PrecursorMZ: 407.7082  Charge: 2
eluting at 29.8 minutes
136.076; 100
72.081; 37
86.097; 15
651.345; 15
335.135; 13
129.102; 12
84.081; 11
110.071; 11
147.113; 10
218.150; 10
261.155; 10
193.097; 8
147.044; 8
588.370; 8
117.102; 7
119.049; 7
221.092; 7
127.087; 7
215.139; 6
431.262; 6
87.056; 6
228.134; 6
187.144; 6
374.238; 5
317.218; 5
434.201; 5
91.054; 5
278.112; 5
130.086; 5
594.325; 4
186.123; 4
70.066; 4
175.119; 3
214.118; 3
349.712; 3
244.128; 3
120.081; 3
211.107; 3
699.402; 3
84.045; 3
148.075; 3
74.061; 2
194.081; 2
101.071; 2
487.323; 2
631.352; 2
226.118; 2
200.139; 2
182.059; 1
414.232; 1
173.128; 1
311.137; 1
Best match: YGYNVAK (0.99)
Modified residues: none; Formula: C38H55N9O11; Monoisotopic mass: 813.4021 Da; Species: Mytilus edulis; Measured neutral mass: 813.402 Da
Ions assigned:
136.076; 100 <imm(Y)>
72.081; 37 <imm(V)>
86.097; 15 <none>
651.345; 15 <y6>
335.135; 13 <GYN internal>
129.102; 12 <y1-H2O>
84.081; 11 <imm(K-NH3)>
110.071; 11 <none>
147.113; 10 <y1>
218.150; 10 <y2>
261.155; 10 <none>
193.097; 8 <a2>
147.044; 8 <none>
588.370; 8 <none>
117.102; 7 <none>
119.049; 7 <none>
221.092; 7 <b2>
127.087; 7 <none>
215.139; 6 <none>
431.262; 6 <y4>
87.056; 6 <imm(N)>
228.134; 6 <none>
187.144; 6 <none>
374.238; 5 <none>
317.218; 5 <y3>
434.201; 5 <GYNV internal>
91.054; 5 <none>
278.112; 5 <YN internal>
130.086; 5 <y1-NH3>
594.325; 4 <y5>
186.123; 4 <NV-CO internal>
70.066; 4 <none>
175.119; 3 <none>
214.118; 3 <NV internal>
349.712; 3 <none>
244.128; 3 <none>
120.081; 3 <none>
211.107; 3 <none>
699.402; 3 <none>
84.045; 3 <none>
148.075; 3 <none>
74.061; 2 <none>
194.081; 2 <none>
101.071; 2 <none>
487.323; 2 <none>
631.352; 2 <none>
226.118; 2 <none>
200.139; 2 <y2-H2O>
182.059; 1 <none>
414.232; 1 <y4-NH3>
173.128; 1 <none>
311.137; 1 <none>

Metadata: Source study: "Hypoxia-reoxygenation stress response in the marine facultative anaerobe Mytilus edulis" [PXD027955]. The analysed material came from Mytilus edulis. Sample details: material: digestive gland mitochondria; extract: phosphoprotein enrichment; treatment: hypoxia-reoxygenation (10 min anoxia, 15 min reoxygenation). Digestion enzyme: trypsin. Spectra from Q Exactive.